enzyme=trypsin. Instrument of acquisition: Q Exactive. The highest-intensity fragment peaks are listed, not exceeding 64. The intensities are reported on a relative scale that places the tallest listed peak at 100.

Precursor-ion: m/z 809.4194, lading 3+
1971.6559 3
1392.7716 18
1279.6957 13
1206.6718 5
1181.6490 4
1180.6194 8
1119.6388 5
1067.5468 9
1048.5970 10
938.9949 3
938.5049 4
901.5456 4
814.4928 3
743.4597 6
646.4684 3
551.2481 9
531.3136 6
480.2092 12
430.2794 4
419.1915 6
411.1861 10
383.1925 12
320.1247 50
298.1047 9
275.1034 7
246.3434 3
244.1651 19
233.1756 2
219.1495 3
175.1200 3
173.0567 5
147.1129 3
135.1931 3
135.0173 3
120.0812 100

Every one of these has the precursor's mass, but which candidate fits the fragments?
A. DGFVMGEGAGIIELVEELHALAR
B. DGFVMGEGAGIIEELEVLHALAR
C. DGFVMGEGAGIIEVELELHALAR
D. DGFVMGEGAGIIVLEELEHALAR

D = DGFVMGEGAGIIVLEELEHALAR. Totals of matched b and y ions: 9 for A, 8 for B, 8 for C and 11 for D.

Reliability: very high, 99%
Fragment annotation: {"120.0812": "F immonium", "173.0567": "b(2)", "175.1200": "y(1)", "320.1247": "b(3)", "419.1915": "b(4)", "430.2794": "y(4)", "938.5049": "y(8)", "938.9949": "y(18)++", "1067.5468": "y(9)", "1180.6194": "y(10)", "1279.6957": "y(11)", "1392.7716": "y(12)"}